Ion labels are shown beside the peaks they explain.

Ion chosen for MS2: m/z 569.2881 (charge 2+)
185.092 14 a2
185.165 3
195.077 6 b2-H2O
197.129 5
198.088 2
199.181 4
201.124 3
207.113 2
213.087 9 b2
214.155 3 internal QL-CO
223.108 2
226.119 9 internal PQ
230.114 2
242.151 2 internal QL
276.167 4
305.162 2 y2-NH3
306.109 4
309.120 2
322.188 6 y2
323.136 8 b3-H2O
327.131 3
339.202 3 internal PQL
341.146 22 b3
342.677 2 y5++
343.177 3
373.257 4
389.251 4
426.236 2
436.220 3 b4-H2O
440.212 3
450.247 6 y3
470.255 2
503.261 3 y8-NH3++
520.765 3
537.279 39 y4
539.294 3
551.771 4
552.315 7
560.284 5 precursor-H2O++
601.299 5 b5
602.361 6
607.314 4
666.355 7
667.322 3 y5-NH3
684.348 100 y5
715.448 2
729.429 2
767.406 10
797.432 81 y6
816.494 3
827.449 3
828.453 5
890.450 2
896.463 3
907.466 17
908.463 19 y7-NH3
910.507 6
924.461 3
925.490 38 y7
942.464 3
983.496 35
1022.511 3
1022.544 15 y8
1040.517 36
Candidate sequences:
1. DPQLFSQFR 0.99
Molecular formula: C52H76N14O15 | Mass error: +0.2 ppm | Backbone bonds with an ion: 7 of 8 | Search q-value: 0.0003 | Protein's organism: Saccharomyces cerevisiae | Neutral mass: 1136.562 Da

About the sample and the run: The biological material was derived from Saccharomyces cerevisiae. The proteins had been digested by trypsin. MS/MS acquired on Orbitrap Fusion Lumos. Multiply charged fragments may be listed at their singly charged m/z, since the data were charge-deconvoluted.